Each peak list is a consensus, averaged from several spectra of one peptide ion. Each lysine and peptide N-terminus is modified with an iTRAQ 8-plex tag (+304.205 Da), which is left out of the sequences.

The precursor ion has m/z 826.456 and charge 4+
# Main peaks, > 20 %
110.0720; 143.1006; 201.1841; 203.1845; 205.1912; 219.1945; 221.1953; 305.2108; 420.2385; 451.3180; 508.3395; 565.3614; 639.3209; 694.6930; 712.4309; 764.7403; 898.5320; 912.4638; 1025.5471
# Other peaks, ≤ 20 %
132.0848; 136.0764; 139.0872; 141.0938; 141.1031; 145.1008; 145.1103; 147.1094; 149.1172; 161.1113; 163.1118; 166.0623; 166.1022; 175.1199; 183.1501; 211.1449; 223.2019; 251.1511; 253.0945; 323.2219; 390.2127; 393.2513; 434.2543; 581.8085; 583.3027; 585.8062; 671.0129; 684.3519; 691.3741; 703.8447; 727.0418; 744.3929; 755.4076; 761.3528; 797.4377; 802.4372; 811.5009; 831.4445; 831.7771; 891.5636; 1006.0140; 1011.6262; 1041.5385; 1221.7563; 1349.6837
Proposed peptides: {"DYTLDIHDEDGKAPLLSVFGGK": "secure, 99%"}
Molecular formula: C128[13C]21H236N35[15N]3O45
Share of listed intensity explained: 63%
Backbone bonds with an ion: 20 of 21
Peaks accounted for: imm H (110.0720); imm Y (136.0764); int. PL-CO (183.1501); int. PL (211.1449); int. IH (251.1511); int. HD (253.0945); cleaved tag (305.2108); b1 (420.2385); y1 (451.3180); y2 (508.3395); y3 (565.3614); b7++ (581.8085); b2 (583.3027); b8++ (639.3209); b12+++ (671.0129); b3 (684.3519); b13+++ (694.6930); b9++ (703.8447); y4 (712.4309); b14+++ (727.0418); b10++ (761.3528); b15+++ (764.7403); b4 (797.4377); b16+++ (802.4372); y5 (811.5009); b17+++ (831.4445); b17+++ isotope (831.7771); y12++ (891.5636); y6 (898.5320); b5 (912.4638); b12++ (1006.0140); y7 (1011.6262); b6 (1025.5471); b13++ (1041.5385); y9 (1221.7563)

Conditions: organism=Escherichia coli. Peptides were fragmented with HCD.